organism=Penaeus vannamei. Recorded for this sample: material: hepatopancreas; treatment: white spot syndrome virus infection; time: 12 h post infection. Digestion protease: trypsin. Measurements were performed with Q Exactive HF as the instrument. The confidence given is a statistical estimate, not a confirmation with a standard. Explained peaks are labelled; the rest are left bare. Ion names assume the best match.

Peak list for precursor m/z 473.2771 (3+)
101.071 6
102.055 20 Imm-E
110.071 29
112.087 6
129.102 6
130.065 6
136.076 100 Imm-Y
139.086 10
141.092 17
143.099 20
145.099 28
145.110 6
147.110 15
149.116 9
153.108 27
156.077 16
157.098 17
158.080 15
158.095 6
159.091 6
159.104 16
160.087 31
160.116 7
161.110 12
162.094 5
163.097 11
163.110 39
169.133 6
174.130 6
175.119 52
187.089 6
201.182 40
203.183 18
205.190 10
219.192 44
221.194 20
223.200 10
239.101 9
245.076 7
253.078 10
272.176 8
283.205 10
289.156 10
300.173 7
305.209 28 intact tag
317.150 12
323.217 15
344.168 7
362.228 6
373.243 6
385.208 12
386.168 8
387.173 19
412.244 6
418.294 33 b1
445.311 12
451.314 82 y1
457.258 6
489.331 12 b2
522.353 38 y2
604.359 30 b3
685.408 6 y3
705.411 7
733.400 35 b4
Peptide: [iTRAQ8plex]-LADEYAK[iTRAQ8plex] (98%)
Chemical formula: C50[13C]14H104N14[15N]2O19 | Mass error: +1.5 ppm | Bond coverage: 6 of 6 | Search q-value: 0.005 | Protein: Putative rRNA methyltransferase (C7M84_018168, A0A3R7QDA6) | Taxon: Penaeus vannamei | Precursor neutral mass: 1416.809 Da